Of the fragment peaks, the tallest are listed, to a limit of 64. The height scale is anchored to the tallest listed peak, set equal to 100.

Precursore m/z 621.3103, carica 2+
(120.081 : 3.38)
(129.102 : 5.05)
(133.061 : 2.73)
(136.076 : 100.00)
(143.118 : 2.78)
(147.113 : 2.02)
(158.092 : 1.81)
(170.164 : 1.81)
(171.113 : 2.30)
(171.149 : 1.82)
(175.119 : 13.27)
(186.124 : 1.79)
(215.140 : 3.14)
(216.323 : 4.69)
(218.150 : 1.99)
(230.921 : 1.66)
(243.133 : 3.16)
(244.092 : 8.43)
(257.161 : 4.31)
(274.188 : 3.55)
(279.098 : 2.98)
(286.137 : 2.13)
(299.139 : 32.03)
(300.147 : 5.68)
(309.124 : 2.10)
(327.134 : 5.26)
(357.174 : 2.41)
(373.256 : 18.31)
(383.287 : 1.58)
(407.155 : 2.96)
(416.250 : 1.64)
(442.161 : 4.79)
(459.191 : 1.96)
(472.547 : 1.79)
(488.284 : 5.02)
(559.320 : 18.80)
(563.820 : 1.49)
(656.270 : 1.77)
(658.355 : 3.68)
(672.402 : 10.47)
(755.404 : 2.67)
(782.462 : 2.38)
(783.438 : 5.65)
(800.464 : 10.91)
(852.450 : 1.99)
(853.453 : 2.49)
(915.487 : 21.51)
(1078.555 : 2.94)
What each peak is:
Imm-Y 136.08
y1-17 158.09
y1 175.12
int(DQ) 244.09
y2-17 257.16
y2 274.19
int(YD) 279.10
int(ADV) 286.14
a2 299.14
b2-18 309.12
b2 327.13
y3 373.26
int(YDQ) 407.16
b3 442.16
y4 488.28
y5 559.32
y6 672.40
y7-17 783.44
y7 800.46
y8 915.49
y9 1078.56
Ranking:
- YYDQIADVVR, 99%
Calculated mass: 1240.6088 Da | Error: -2.2 ppm | Measured neutral mass: 1240.606 Da | Termini: one end was not made by the enzyme | Order not shown by the fragments: none

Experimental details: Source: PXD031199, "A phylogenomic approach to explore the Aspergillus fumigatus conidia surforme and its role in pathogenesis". Sample conditions: material: conidial surface peptides (trypsin shaving); medium: potato dextrose agar. Protein digestion was performed with trypsin. MS instrument: Q Exactive HF.